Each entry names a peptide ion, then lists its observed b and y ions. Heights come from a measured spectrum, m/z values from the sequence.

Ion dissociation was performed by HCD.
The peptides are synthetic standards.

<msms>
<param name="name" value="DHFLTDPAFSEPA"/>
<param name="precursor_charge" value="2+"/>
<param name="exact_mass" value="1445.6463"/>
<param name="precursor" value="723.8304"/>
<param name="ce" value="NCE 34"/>
<mz_values>187.1077 253.0931 400.1616 413.6901 449.2087 513.2456 614.2933 729.3203 826.3730 897.4101 1044.4785 1131.5105 1260.5531</mz_values>
<intensity_values>1.000 0.090 0.130 0.040 0.020 0.090 0.060 0.220 0.010 0.120 0.030 0.020 0.020</intensity_values>
<ann>"y2" "b2" "b3" "b7(2+)" "b8(2+)" "b4" "b5" "b6" "b7" "b8" "b9" "b10" "b11"</ann>
</msms>

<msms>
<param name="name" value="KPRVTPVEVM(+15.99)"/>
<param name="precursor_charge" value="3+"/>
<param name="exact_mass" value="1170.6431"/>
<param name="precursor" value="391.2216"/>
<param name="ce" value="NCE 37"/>
<mz_values>166.0532 226.1550 265.1216 291.6897 340.2161 382.2561 389.7503 454.2716 582.3722 679.4250 778.4934 907.5359</mz_values>
<intensity_values>1.000 0.020 0.080 0.080 0.290 0.040 0.130 0.250 0.200 0.010 0.200 0.310</intensity_values>
<ann>"y1" "b2" "y2" "b5(2+)" "b6(2+)" "b3" "b7(2+)" "b8(2+)" "b5" "b6" "b7" "b8"</ann>
</msms>

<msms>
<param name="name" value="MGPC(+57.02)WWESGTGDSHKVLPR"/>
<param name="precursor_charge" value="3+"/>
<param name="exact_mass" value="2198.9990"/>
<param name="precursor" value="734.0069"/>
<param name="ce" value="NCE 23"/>
<mz_values>627.3335 632.2319 691.8548 784.8944 877.9341 1034.9866</mz_values>
<intensity_values>0.333 0.167 0.500 1.000 0.500 0.333</intensity_values>
<ann>"y12(2+)" "b5" "y13(2+)" "y14(2+)" "y15(2+)" "y18(2+)"</ann>
</msms>

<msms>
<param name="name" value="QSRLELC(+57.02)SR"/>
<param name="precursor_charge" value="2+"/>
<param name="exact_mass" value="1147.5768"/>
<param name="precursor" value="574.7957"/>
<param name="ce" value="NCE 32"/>
<mz_values>175.1190 216.0979 262.1510 364.2085 372.1990 422.1816 467.2504 485.2831 487.7398 510.7664 535.2657 614.3256 664.3083 727.4097 777.3923 887.4404 974.4724</mz_values>
<intensity_values>0.620 0.080 0.250 0.050 0.190 0.370 0.180 0.070 0.050 0.180 1.000 0.570 0.630 0.370 0.790 0.220 0.310</intensity_values>
<ann>"y1" "b2" "y2" "b6(2+)" "b3" "y3" "y7(2+)" "b4" "b8(2+)" "y8(2+)" "y4" "b5" "y5" "b6" "y6" "b7" "b8"</ann>
</msms>

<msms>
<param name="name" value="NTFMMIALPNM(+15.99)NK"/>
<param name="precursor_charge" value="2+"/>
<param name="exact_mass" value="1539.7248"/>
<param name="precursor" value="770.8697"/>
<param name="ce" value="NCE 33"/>
<mz_values>147.1128 216.0979 261.1557 363.1663 408.1911 494.2068 522.2341 619.2868 625.2473 713.8482 732.3709 738.3314 803.4080 809.3685 916.4921 1047.5326 1178.5730 1325.6415</mz_values>
<intensity_values>0.080 0.310 0.070 0.390 0.090 0.150 0.070 1.000 0.070 0.090 0.240 0.010 0.310 0.020 0.160 0.150 0.080 0.040</intensity_values>
<ann>"y1" "b2" "y2" "b3" "y3" "b4" "y4" "y5" "b5" "y12(2+)" "y6" "b6" "y7" "b7" "y8" "y9" "y10" "y11"</ann>
</msms>

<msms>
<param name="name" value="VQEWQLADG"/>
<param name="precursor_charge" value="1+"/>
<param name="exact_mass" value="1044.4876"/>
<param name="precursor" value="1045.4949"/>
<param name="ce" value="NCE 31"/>
<mz_values>191.0663 228.1343 357.1768 375.1874 503.2460 543.2562 671.3148 784.3988 855.4359</mz_values>
<intensity_values>0.060 0.470 1.000 0.050 0.070 0.290 0.260 0.190 0.070</intensity_values>
<ann>"y2" "b2" "b3" "y4" "y5" "b4" "b5" "b6" "b7"</ann>
</msms>